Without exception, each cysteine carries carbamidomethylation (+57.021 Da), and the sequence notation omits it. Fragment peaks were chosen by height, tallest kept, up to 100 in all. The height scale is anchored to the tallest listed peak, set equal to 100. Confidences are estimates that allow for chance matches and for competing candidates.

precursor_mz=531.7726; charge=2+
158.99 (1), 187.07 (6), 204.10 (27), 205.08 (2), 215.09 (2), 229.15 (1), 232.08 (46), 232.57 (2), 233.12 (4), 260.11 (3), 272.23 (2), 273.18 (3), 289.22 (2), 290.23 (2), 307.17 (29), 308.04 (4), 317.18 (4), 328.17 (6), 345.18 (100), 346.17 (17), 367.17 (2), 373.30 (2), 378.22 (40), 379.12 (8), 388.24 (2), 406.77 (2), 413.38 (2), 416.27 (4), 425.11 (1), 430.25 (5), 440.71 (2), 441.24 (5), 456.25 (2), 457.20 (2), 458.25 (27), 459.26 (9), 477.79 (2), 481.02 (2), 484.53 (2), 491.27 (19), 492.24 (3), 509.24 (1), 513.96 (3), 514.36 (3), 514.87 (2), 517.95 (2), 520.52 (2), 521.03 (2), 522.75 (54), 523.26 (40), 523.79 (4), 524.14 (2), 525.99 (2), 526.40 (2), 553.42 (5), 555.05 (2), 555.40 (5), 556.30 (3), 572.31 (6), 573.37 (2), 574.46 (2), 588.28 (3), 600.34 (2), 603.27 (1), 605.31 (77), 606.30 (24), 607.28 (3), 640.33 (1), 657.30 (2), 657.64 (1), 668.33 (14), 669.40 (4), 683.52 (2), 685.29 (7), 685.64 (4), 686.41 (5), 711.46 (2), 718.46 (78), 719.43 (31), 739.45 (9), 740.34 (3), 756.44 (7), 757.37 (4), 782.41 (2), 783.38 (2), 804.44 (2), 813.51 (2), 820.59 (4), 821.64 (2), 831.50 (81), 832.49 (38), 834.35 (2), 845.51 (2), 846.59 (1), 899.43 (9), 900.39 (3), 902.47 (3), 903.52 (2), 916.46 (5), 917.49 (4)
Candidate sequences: {"CALLNIACK": "99%"}
Monoisotopic mass: 1061.5362 Da; Intensity explained: 78%; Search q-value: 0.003; Protein: Peptidase A1 domain-containing protein (AB1Y20_018108, A0AB34JQ00); Taxon: Prymnesium parvum; Precursor neutral mass: 1061.531 Da; Order taken from the database: none
Fragment annotation:
mz,ion
204.10,a2
232.08,b2
290.23,y2-NH3
307.17,y2
317.18,a3
345.18,b3
378.22,y3
379.12,y3 13C
416.27,y7++
430.25,a4
458.25,b4
459.26,b4 13C
491.27,y4
492.24,y4 13C
522.75,precursor-H2O++
572.31,b5
573.37,b5 13C
588.28,y5-NH3
605.31,y5
606.30,y5 13C
668.33,b6-NH3
669.40,b6-NH3 13C
718.46,y6
719.43,y6 13C
739.45,b7-NH3
740.34,b7-NH3 13C
756.44,b7
757.37,b7 13C
831.50,y7
832.49,y7 13C
899.43,b8-NH3
900.39,b8-NH3 13C
902.47,y8
916.46,b8

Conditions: The sample was obtained from Prymnesium parvum. Sample conditions: strain: 12B1; material: lyophilized cell pellet; extract: tryptic peptides (urea/SDS lysate). Peptides were generated by digestion with trypsin. The instrument was Orbitrap Fusion, and the fragmentation method was CID. Expect fragment mass errors of up to 0.5 m/z.